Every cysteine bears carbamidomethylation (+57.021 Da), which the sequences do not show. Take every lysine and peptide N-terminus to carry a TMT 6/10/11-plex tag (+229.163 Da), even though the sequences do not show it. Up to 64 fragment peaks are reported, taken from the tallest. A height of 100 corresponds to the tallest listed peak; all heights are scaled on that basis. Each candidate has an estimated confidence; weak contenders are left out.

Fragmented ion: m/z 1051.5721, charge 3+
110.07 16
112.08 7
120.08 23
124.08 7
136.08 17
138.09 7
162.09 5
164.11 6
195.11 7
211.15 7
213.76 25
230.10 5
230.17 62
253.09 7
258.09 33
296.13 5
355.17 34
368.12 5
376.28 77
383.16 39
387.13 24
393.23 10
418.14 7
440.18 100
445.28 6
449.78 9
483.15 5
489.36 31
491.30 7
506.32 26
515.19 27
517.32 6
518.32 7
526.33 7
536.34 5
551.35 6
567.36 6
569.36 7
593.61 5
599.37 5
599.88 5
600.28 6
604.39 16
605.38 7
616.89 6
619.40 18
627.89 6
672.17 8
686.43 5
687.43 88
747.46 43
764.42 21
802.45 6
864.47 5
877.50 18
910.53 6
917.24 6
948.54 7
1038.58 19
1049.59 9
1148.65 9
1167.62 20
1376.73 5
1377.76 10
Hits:
- YLLQYQEPIPCEQLVTALCDIK | 99%
Mods: only the fixed ones | Molecular formula: C137[13C]8H232N30[15N]2O41S2 | Calculated mass: 3151.6703 Da | Precursor mass error: +7.7 ppm | Share of listed intensity explained: 46% | Bond coverage: 16 of 21 | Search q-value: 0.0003 | Protein's organism: Mus musculus | Observed mass: 3151.694 Da
Matched peaks:
136.08 → Y immonium
230.17 → intact tag
376.28 → y(1)
387.13 → int PCE
393.23 → b(1)
418.14 → int CEQ
489.36 → y(2)
506.32 → b(2)
515.19 → int PCEQ
604.39 → y(3)
619.40 → b(3)
747.46 → b(4)
764.42 → y(4)
877.50 → y(5)
910.53 → b(5)
948.54 → y(6)
1038.58 → b(6)
1049.59 → y(7)
1148.65 → y(8)
1167.62 → b(7)
1377.76 → b(9)

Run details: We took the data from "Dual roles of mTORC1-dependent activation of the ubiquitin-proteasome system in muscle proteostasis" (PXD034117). The sample was taken from Mus musculus. Conditions of this sample: material: skeletal muscle. The peptides result from digestion with trypsin. Spectrometer: Q Exactive HF.